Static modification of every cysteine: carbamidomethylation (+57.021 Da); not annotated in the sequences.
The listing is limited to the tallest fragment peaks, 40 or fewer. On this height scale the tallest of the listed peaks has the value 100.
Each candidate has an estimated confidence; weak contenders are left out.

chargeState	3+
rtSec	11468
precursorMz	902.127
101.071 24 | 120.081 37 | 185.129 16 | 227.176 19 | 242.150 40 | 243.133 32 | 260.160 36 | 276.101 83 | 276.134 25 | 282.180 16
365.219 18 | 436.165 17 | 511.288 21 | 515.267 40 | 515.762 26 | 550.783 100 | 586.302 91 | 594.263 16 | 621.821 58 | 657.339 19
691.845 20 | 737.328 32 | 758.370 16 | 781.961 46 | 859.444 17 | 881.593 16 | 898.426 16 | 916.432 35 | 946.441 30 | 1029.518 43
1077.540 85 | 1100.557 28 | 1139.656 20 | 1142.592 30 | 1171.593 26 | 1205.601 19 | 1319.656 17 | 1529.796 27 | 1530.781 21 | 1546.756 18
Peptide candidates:
1. LSQQTEASALAAAASVQPLATQCFQL (prob. 0.90)
Formula: C116H190N32O40S; Share of listed intensity explained: 38%; Protein match: RNA-binding protein 39 (RBM39, Q14498); Species: Homo sapiens; Neutral mass: 2703.359 Da; Residues whose order the peaks leave open: L1-A7, S8-A9, A13-V16, P18-F24, Q25-L26
Identified fragments: 260.160 is y2+, 1077.540 is y9+, 1205.601 is y10+, 758.370 is b7+, 916.432 is b9+, 1029.518 is b10+, 1100.557 is b11+, 1171.593 is b12+, 242.150 is y2-H2O+, 243.133 is y2-NH3+, 898.426 is b9-H2O+, 282.180 is internal-PLA, 436.165 is internal-QCF, 511.288 is internal-PLATQ, 101.071 is Imm-Q, 120.081 is Imm-F

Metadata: This one is from Homo sapiens. The peptide ions were fragmented by HCD.